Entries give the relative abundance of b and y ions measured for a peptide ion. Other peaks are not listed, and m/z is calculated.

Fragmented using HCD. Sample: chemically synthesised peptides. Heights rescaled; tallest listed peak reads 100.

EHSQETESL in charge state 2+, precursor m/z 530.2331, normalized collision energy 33
110.07,6% "imm H"|132.10,58% "y(1)+"|219.13,100% "y(2)+"|267.11,22% "b(2)+"|354.14,8% "b(3)+"|
482.20,12% "b(4)+"|611.24,21% "b(5)+"|712.29,18% "b(6)+"|841.33,26% "b(7)+"|928.36,5% "b(8)+"

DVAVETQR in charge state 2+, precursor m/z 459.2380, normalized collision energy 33
175.12,28% "y(1)+"|215.10,40% "b(2)+"|286.14,17% "b(3)+"|303.18,3% "y(2)+"|404.23,20% "y(3)+"|
533.27,47% "y(4)+"|632.34,39% "y(5)+"|703.37,100% "y(6)+"

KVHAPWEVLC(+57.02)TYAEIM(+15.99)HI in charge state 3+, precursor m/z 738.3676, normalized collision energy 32
132.10,15% "y(1)+"|269.16,64% "y(2)+"|360.20,12% "b(6)++"|365.23,8% "b(3)+"|416.20,35% "y(3)+"|
424.72,66% "b(7)++"|436.27,32% "b(4)+"|446.72,5% "y(7)++"|474.26,100% "b(8)++"|529.28,24% "y(4)+"|
530.80,28% "b(9)++"|610.82,10% "b(10)++"|658.32,24% "y(5)+"|719.40,10% "b(6)+"|729.36,60% "y(6)+"|
848.44,44% "b(7)+"|892.42,25% "y(7)+"|947.51,49% "b(8)+"|993.47,24% "y(8)+"|1060.59,18% "b(9)+"|
1153.50,18% "y(9)+"|1266.59,8% "y(10)+"

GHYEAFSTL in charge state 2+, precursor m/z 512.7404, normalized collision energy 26
132.10,76% "y(1)+"|195.09,28% "b(2)+"|233.15,87% "y(2)+"|320.18,9% "y(3)+"|353.15,7% "b(6)++"|
358.15,16% "b(3)+"|396.67,3% "b(7)++"|487.19,22% "b(4)+"|558.23,71% "b(5)+"|705.30,100% "b(6)+"|
792.33,63% "b(7)+"|893.38,31% "b(8)+"

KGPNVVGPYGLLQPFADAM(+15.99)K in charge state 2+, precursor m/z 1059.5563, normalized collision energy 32
147.11,12% "y(1)+"|186.12,3% "b(2)+"|283.18,6% "b(3)+"|294.15,38% "y(2)+"|365.19,44% "y(3)+"|
397.22,7% "b(4)+"|480.21,28% "y(4)+"|485.26,6% "b(10)++"|496.29,46% "b(5)+"|541.80,5% "b(11)++"|
551.25,21% "y(5)+"|595.36,80% "b(6)+"|598.35,4% "b(12)++"|652.38,28% "b(7)+"|698.32,5% "y(6)+"|
749.43,3% "b(8)+"|795.37,100% "y(7)+"|912.49,13% "b(9)+"|912.99,3% "b(18)++"|923.43,6% "y(8)+"|
967.00,2% "y(18)++"|969.52,12% "b(10)+"|1036.51,8% "y(9)+"|1082.60,32% "b(11)+"|1149.60,3% "y(10)+"|
1195.68,41% "b(12)+"|1206.62,8% "y(11)+"|1323.74,92% "b(13)+"|1466.73,14% "y(13)+"|1523.76,29% "y(14)+"|
1567.86,9% "b(15)+"|1622.82,10% "y(15)+"|1638.90,6% "b(16)+"|1753.93,12% "b(17)+"|1824.96,6% "b(18)+"

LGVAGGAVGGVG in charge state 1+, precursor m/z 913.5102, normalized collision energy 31
171.11,5% "b(2)+"|175.11,3% "y(2)+"|232.13,2% "y(3)+"|270.18,16% "b(3)+"|289.15,8% "y(4)+"|
341.22,12% "b(4)+"|388.22,11% "y(5)+"|398.24,13% "b(5)+"|455.26,29% "b(6)+"|459.26,7% "y(6)+"|
516.28,5% "y(7)+"|526.30,100% "b(7)+"|573.30,9% "y(8)+"|625.37,41% "b(8)+"|644.34,9% "y(9)+"|
682.39,16% "b(9)+"|739.41,32% "b(10)+"|743.40,2% "y(10)+"|838.48,18% "b(11)+"

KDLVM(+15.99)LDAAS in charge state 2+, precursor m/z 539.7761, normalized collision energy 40
106.05,100% "y(1)+"|177.09,38% "y(2)+"|244.13,30% "b(2)+"|302.16,39% "b(5)++"|357.21,28% "b(3)+"|
416.22,4% "b(7)++"|456.28,70% "b(4)+"|603.32,73% "b(5)+"|716.40,24% "b(6)+"|831.43,65% "b(7)+"|
902.47,31% "b(8)+"

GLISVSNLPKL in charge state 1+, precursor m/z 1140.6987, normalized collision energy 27
260.20,4% "y(2)+"|284.20,6% "b(3)+"|357.25,40% "y(3)+"|371.23,8% "b(4)+"|470.33,17% "y(4)+"|
557.33,5% "b(6)+"|584.38,17% "y(5)+"|671.41,51% "y(6)+"|770.48,11% "y(7)+"|784.46,100% "b(8)+"|
857.51,17% "y(8)+"|970.59,7% "y(9)+"|1009.60,4% "b(10)+"

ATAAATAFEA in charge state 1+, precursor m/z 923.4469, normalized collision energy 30
173.09,22% "b(2)+"|244.13,45% "b(3)+"|315.17,100% "b(4)+"|366.17,13% "y(3)+"|386.20,64% "b(5)+"|
487.25,36% "b(6)+"|538.25,10% "y(5)+"|558.29,28% "b(7)+"|705.36,20% "b(8)+"

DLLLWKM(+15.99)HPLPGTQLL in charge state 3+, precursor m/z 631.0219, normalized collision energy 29
132.10,79% "y(1)+"|229.12,51% "b(2)+"|245.19,68% "y(2)+"|342.20,78% "b(3)+"|455.29,30% "b(4)+"|
527.28,4% "b(8)++"|632.35,36% "b(10)++"|641.37,11% "b(5)+"|709.39,23% "b(12)++"|718.89,6% "y(12)++"|
759.91,27% "b(13)++"|775.43,3% "y(13)++"|823.94,100% "b(14)++"|880.48,15% "b(15)++"|1053.56,12% "b(8)+"|
1263.69,21% "b(10)+"

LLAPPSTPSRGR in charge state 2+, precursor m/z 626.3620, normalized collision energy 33
175.12,3% "y(1)+"|227.18,19% "b(2)+"|232.14,1% "y(2)+"|298.21,5% "b(3)+"|429.23,9% "y(8)++"|
477.76,100% "y(9)++"|513.28,33% "y(10)++"|569.82,6% "y(11)++"|572.33,4% "y(5)+"|673.37,1% "y(6)+"|
760.41,2% "y(7)+"|857.46,10% "y(8)+"|954.51,10% "y(9)+"|1025.55,3% "y(10)+"

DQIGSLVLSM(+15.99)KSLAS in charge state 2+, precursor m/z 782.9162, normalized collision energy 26
106.05,2% "y(1)+"|177.09,11% "y(2)+"|244.09,100% "b(2)+"|290.17,2% "y(3)+"|357.18,22% "b(3)+"|
414.20,10% "b(4)+"|476.26,5% "y(9)++"|501.23,8% "b(5)+"|505.30,8% "y(5)+"|594.82,3% "b(11)++"|
614.31,12% "b(6)+"|638.33,17% "b(12)++"|652.33,9% "y(6)+"|661.37,5% "y(13)++"|694.88,5% "b(13)++"|
713.38,18% "b(7)+"|730.39,8% "b(14)++"|739.37,27% "y(7)+"|826.47,9% "b(8)+"|852.45,29% "y(8)+"|
913.50,2% "b(9)+"|951.52,19% "y(9)+"|1060.53,1% "b(10)+"|1064.60,7% "y(10)+"|1151.63,5% "y(11)+"|
1208.66,21% "y(12)+"|1275.66,6% "b(12)+"|1321.74,5% "y(13)+"|1388.75,4% "b(13)+"

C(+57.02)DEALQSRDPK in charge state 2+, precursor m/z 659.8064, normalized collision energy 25
147.11,2% "y(1)+"|244.17,100% "y(2)+"|276.06,1% "b(2)+"|405.11,2% "b(3)+"|476.14,2% "b(4)+"|
522.28,7% "y(9)++"|602.33,2% "y(5)+"|730.38,1% "y(6)+"|843.47,2% "y(7)+"|914.51,1% "y(8)+"|
1043.55,1% "y(9)+"|1075.45,97% "b(9)+"

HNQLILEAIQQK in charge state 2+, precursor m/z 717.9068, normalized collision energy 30
147.11,27% "y(1)+"|252.11,100% "b(2)+"|275.17,27% "y(2)+"|380.17,40% "b(3)+"|403.23,27% "y(3)+"|
424.73,18% "b(7)++"|460.25,15% "b(8)++"|493.25,43% "b(4)+"|516.31,20% "y(4)+"|516.80,5% "b(9)++"|
587.35,40% "y(5)+"|606.34,48% "b(5)+"|644.85,5% "b(11)++"|716.39,32% "y(6)+"|719.42,25% "b(6)+"|
829.48,60% "y(7)+"|848.46,32% "b(7)+"|919.50,65% "b(8)+"|942.56,48% "y(8)+"|1032.58,43% "b(9)+"|
1055.65,35% "y(9)+"|1160.64,20% "b(10)+"|1183.70,48% "y(10)+"|1288.70,10% "b(11)+"|1297.75,45% "y(11)+"